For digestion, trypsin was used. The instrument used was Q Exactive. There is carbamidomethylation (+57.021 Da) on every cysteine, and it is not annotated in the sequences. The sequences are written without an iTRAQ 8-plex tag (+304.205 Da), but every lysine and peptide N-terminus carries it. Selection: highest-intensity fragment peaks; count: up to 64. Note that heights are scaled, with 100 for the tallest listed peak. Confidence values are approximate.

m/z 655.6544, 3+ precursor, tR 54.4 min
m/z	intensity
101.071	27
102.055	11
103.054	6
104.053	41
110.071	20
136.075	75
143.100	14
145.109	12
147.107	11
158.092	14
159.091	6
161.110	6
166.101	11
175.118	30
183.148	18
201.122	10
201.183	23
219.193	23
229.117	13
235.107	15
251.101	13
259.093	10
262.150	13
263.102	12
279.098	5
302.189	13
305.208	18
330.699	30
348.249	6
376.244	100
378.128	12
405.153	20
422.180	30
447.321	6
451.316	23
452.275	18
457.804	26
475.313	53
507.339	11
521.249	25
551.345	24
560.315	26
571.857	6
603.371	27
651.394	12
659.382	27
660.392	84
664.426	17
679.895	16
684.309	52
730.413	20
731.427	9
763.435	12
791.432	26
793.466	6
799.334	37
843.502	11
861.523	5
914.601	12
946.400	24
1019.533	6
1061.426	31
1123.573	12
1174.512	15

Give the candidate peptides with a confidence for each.
AVQGMLDFDYVCSR
Confidence: firm

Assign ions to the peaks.
m/z 101.07: Q immonium
m/z 104.05: M immonium
m/z 136.08: Y immonium
m/z 158.09: y1-NH3+
m/z 175.12: y1+
m/z 201.12: int LD-CO
m/z 229.12: int LD
m/z 235.11: int DF-CO
m/z 262.15: y2+
m/z 263.10: int DF
m/z 305.21: tag ion
m/z 348.25: a1+
m/z 376.24: b1+
m/z 378.13: int DFD
m/z 405.15: y3-NH3+
m/z 422.18: y3+
m/z 447.32: a2+
m/z 475.31: b2+
m/z 521.25: y4+
m/z 603.37: b3+
m/z 660.39: b4+
m/z 684.31: y5+
m/z 763.44: a5+
m/z 791.43: b5+
m/z 799.33: y6+
m/z 946.40: y7+
m/z 1019.53: b7+
m/z 1061.43: y8+
m/z 1174.51: y9+

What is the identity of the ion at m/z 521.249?
What appears at m/z 521.249 is y4+, namely the last 4 residues (VCSR), charge 1+.